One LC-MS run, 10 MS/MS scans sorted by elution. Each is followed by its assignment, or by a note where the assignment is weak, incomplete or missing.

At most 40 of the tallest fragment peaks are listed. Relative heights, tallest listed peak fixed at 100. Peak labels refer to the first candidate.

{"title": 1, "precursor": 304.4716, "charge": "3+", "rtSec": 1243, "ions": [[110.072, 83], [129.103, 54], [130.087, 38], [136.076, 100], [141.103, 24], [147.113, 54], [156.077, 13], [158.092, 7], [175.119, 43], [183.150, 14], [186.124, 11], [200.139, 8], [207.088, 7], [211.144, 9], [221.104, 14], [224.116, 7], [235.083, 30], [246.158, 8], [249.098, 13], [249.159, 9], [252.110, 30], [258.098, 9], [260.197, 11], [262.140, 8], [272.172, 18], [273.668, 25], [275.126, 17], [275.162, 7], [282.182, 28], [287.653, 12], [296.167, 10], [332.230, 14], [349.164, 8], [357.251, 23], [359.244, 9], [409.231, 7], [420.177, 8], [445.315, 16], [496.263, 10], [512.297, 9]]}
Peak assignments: 147.113 y1 +K; 262.140 y2 +D; 275.126 b2 +HH; 129.103 y1-18; 130.087 y1-17; 420.177 b3-18; 110.072 imm(H); 136.076 imm(Y)
Interpretation: HHYPDDK, probable
Precursor mass error: -0.4 ppm
Bond coverage: 3 of 6
From protein: BUD13 homolog (BUD13, Q5ZIJ0)
Observed mass: 910.393 Da
Order taken from the database: Y3-D5

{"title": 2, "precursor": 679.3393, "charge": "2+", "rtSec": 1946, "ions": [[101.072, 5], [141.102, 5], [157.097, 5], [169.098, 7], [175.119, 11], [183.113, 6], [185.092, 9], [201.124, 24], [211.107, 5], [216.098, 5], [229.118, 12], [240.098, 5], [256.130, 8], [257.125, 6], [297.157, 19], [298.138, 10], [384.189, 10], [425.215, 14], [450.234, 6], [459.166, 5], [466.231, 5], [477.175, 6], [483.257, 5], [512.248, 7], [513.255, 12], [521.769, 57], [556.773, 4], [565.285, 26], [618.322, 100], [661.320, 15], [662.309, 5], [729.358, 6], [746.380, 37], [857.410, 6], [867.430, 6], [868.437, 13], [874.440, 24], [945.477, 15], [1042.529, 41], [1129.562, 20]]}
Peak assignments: 175.119 y1 +R; 450.234 y4 +STS; 618.322 y6 +PA; 746.380 y7 +Q; 874.440 y8 +Q; 945.477 y9 +A; 1042.529 y10 +P; 521.769 y10^2+; 1129.562 y11 +S; 565.285 y11^2+; 229.118 b2 +EV; 729.358 y7-17; 857.410 y8-17; 513.255 y10-17^2+; 556.773 y11-17^2+; 211.107 b2-18; 298.138 b3-18; 466.231 b5-18; 201.124 a2; 141.102 internal-PA-28; 157.097 internal-SP-28; 169.098 internal-PA; 185.092 internal-SP; 256.130 internal-SPA; 257.125 internal-QQ; 297.157 internal-PAQ; 384.189 internal-SPAQ; 425.215 internal-PAQQ; 101.072 imm(Q)
Interpretation: EVSPAQQPASTSR, confident
Precursor mass error: +0.5 ppm
Bond coverage: 8 of 12
From protein: Marker of proliferation Ki-67 (MKI67, A0A8V0XI12)
Observed mass: 1356.664 Da
Order taken from the database: E1-V2, P8-A9, S10-S12

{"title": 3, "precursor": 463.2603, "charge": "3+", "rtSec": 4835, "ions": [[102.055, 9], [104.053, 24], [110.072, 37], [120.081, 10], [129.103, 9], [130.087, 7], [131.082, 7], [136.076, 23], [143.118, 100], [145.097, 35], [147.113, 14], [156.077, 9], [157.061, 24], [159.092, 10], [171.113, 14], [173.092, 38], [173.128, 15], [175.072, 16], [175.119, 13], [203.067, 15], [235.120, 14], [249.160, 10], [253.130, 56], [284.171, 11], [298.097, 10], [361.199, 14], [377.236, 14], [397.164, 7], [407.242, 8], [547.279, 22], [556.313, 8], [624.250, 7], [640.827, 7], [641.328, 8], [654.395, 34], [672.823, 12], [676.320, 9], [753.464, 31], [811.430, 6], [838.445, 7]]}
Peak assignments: 147.113 y1 +K; 556.313 y10^2+; 129.103 y1-18; 130.087 y1-17; 249.160 a2; 110.072 imm(H); 136.076 imm(Y)
Interpretation: LYTSGHIILQDK, possible
Observed mass: 1386.759 Da

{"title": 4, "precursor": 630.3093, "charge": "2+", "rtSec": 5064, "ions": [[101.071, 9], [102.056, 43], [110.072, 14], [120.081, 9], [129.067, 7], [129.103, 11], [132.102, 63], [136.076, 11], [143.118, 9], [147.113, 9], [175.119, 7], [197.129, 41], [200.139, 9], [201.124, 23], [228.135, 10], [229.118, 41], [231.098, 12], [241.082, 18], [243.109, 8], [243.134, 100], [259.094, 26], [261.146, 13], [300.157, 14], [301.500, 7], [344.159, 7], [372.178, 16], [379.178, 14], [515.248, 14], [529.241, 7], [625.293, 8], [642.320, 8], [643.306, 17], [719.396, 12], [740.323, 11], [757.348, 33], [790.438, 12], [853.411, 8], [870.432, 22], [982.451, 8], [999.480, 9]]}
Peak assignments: 132.102 y1 +I; 261.146 y2 +E; 229.118 b2 +VE; 300.157 b3 +A; 515.248 b5 +SQ; 643.306 b6 +Q; 757.348 b7 +N; 870.432 b8 +I; 999.480 b9 +E; 243.134 y2-18; 372.178 y3-18; 625.293 b6-18; 740.323 b7-17; 853.411 b8-17; 982.451 b9-17; 201.124 a2; 200.139 internal-NI-28; 228.135 internal-NI; 231.098 internal-EE-28; 241.082 internal-EE-18; 243.109 internal-QN; 259.094 internal-EE; 344.159 internal-SQQ; 101.071 imm(Q); 102.056 imm(E)
Interpretation: VEASQQNIEEI, confident
Precursor mass error: -0.1 ppm
Bond coverage: 8 of 10
From protein: B-cell CLL/lymphoma 7 protein family member A (BCL7A, A0A8V1A2R1)
Observed mass: 1258.604 Da
Order taken from the database: V1-E2, S4-Q5

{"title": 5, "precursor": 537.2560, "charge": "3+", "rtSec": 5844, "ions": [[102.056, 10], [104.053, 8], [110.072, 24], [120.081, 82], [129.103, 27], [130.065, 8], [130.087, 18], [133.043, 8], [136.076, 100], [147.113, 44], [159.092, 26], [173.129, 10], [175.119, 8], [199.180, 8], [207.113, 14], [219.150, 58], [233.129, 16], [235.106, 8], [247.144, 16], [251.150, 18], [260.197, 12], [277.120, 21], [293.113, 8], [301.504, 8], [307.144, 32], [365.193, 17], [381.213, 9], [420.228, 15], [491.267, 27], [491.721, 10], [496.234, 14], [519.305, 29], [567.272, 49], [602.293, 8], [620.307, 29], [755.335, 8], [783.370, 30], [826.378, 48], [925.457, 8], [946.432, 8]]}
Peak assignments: 147.113 y1 +K; 307.144 y2 +C[+57.0215]; 420.228 y3 +L; 491.267 y4 +A; 620.307 y5 +E; 783.370 y6 +Y; 946.432 y7 +Y; 251.150 b2 +LH; 365.193 b3 +N; 496.234 b4 +M; 567.272 b5 +A; 129.103 y1-18; 130.087 y1-17; 602.293 y5-18; 293.113 internal-YE; 102.056 imm(E); 104.053 imm(M); 110.072 imm(H); 133.043 imm(C(cam)); 136.076 imm(Y)
Interpretation: LHNMAPYYEALC[+57.0215]K, confident
Precursor mass error: +2.0 ppm
Bond coverage: 11 of 12
From protein: 26S proteasome non-ATPase regulatory subunit 6 (PSMD6, A0A8V0Z6E1)
Observed mass: 1608.746 Da
Order taken from the database: L1-H2

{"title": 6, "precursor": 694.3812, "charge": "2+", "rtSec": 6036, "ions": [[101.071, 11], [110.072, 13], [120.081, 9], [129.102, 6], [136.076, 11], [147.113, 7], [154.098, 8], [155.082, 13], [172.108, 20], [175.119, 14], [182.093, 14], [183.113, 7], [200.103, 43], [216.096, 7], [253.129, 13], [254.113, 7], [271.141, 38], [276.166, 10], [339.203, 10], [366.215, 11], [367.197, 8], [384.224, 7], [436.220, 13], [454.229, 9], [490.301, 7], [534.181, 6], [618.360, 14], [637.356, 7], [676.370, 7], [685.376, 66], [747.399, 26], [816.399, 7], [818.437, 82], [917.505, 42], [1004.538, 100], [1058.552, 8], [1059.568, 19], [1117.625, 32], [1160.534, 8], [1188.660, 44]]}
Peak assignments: 175.119 y1 +R; 276.166 y2 +T; 490.301 y4 +TI; 618.360 y5 +Q; 747.399 y6 +E; 818.437 y7 +A; 917.505 y8 +V; 1004.538 y9 +S; 1117.625 y10 +L; 1188.660 y11 +A; 200.103 b2 +QA; 271.141 b3 +A; 384.224 b4 +L; 182.093 b2-18; 253.129 b3-18; 254.113 b3-17; 366.215 b4-18; 367.197 b4-17; 454.229 b5-17; 101.071 a1; 172.108 a2; 685.376 p-18^2+
Interpretation: QAALSVAEQTITR, confident
Precursor mass error: +0.8 ppm
Bond coverage: 10 of 12
From protein: Macrophage-capping protein (CAPG, A0A8V0ZG34)
Observed mass: 1386.748 Da
Order taken from the database: Q1-A2, T10-I11

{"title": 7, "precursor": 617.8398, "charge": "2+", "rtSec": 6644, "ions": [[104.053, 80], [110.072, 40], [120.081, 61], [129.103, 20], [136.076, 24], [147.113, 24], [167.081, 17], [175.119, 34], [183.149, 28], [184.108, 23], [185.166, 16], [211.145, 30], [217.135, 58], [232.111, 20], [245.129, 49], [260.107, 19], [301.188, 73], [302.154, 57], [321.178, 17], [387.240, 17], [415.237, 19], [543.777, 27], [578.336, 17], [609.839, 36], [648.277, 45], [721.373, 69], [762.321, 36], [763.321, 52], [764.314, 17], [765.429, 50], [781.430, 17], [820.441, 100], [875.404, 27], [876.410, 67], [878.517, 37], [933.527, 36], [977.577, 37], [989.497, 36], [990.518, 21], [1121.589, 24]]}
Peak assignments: 147.113 y1 +K; 321.178 y3 +SS; 721.373 y7; 820.441 y8 +V; 933.527 y9 +I; 1121.589 y11 +GM; 302.154 b3 +LGM; 415.237 b4 +I; 129.103 y1-18; 387.240 a4; 104.053 imm(M)
Interpretation: LGMIVAESISSK, confident
Precursor mass error: +0.9 ppm
Bond coverage: 6 of 11
From protein: Telomere length regulation protein TEL2 homolog (TELO2, A0A8V0Z0P5)
Observed mass: 1233.665 Da
Order taken from the database: G2-M3, A6-I9

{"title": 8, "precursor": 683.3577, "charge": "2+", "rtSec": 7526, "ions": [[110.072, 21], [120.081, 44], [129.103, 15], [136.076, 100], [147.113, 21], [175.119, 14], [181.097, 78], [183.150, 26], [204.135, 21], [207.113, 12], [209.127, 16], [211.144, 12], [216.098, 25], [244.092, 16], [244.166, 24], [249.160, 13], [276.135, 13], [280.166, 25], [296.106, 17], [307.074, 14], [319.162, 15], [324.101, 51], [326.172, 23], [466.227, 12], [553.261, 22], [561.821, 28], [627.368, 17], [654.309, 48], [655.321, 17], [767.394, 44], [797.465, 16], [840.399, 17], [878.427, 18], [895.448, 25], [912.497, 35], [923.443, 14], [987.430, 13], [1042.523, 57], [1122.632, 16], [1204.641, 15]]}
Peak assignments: 147.113 y1 +K; 244.166 y2 +P; 627.368 y5 +VFH; 797.465 y7 +AV; 912.497 y8 +D; 1122.632 y10 +PL; 561.821 y10^2+; 244.092 b2 +EN; 129.103 y1-18; 216.098 a2; 326.172 internal-PLD; 110.072 imm(H); 120.081 imm(F)
Interpretation: ENPLDAVVFHPK, probable
Precursor mass error: -5.9 ppm
Bond coverage: 6 of 11
From protein: Porphobilinogen deaminase (HMBS, A0A8V0ZS97)
Observed mass: 1364.701 Da
Order taken from the database: E1-N2, P3-L4, A6-V7, V8-H10

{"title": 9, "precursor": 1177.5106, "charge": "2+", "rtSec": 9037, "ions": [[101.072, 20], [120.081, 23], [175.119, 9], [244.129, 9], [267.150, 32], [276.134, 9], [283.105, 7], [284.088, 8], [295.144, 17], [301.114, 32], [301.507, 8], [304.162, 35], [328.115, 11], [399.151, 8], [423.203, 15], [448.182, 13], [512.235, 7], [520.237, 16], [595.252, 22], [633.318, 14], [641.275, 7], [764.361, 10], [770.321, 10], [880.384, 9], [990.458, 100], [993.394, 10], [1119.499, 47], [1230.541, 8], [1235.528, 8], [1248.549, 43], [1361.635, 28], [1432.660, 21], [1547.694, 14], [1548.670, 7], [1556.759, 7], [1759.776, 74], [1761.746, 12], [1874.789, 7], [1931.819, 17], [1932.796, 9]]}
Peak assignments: 175.119 y1 +R; 304.162 y2 +E; 520.237 y4 +TD; 633.318 y5 +L; 764.361 y6 +M; 990.458 y8 +PE; 1119.499 y9 +E; 1248.549 y10 +E; 1361.635 y11 +L; 1432.660 y12 +A; 1547.694 y13 +D; 1759.776 y15 +PD; 880.384 y15^2+; 1874.789 y16 +D; 1931.819 y17 +G; 295.144 b2 +FF; 423.203 b3 +Q; 595.252 b5 +GD; 993.394 b9; 1235.528 b11 +LE; 1230.541 y10-18; 267.150 a2; 276.134 internal-FQ; 301.114 internal-QGD; 328.115 internal-DPD; 399.151 internal-PDDA; 448.182 internal-FQGD; 512.235 internal-PDDAL; 641.275 internal-PDDALE; 101.072 imm(Q); 120.081 imm(F)
Interpretation: FFQGDPDDALEEPEMLTDER, confident
Precursor mass error: +0.4 ppm
Bond coverage: 15 of 19
From protein: DNA (cytosine-5)-methyltransferase 1 (DNMT1, Q92072)
Observed mass: 2353.007 Da
Order taken from the database: P6-D7, P13-E14, T17-D18

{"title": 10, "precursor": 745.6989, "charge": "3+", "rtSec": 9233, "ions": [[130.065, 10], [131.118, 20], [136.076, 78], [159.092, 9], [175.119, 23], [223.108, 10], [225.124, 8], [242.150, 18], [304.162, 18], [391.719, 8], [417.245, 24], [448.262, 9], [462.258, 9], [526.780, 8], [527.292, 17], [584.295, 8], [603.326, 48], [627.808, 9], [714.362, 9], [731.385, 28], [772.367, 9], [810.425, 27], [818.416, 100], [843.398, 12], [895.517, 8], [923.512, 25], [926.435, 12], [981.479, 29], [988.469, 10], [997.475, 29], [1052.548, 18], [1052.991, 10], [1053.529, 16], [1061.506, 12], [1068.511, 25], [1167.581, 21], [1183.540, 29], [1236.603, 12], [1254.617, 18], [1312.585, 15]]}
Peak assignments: 175.119 y1 +R; 304.162 y2 +E; 417.245 y3 +L; 603.326 y4 +W; 731.385 y5 +Q; 818.416 y6 +S; 981.479 y7 +Y; 1068.511 y8 +S; 1183.540 y9 +D; 1312.585 y10 +E; 997.475 y15^2+; 1061.506 y16^2+ +Q; 242.150 b2 +LQ; 527.292 b4 +ER; 810.425 b6 +PW; 923.512 b7 +L; 462.258 b7^2+; 1052.548 b8 +E; 526.780 b8^2+; 1167.581 b9 +D; 584.295 b9^2+; 1254.617 b10 +S; 627.808 b10^2+; 714.362 y5-17; 988.469 y15-18^2+; 1052.991 y16-17^2+; 225.124 b2-17; 1236.603 b10-18; 895.517 a7; 136.076 imm(Y); 159.092 imm(W)
Interpretation: LQERPWLEDSYSQWLER, confident
Precursor mass error: -0.3 ppm
Bond coverage: 14 of 16
From protein: 4'-phosphopantetheine phosphatase (PANK4, A0A8V0Z4N5)
Observed mass: 2234.075 Da
Order taken from the database: E3-R4, P5-W6

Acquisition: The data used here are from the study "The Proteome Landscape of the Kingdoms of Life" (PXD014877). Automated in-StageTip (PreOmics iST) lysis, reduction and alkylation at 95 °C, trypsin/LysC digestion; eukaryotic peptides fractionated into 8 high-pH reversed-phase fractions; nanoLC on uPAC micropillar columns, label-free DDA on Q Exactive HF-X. Protease: trypsin. Fragmentation: HCD.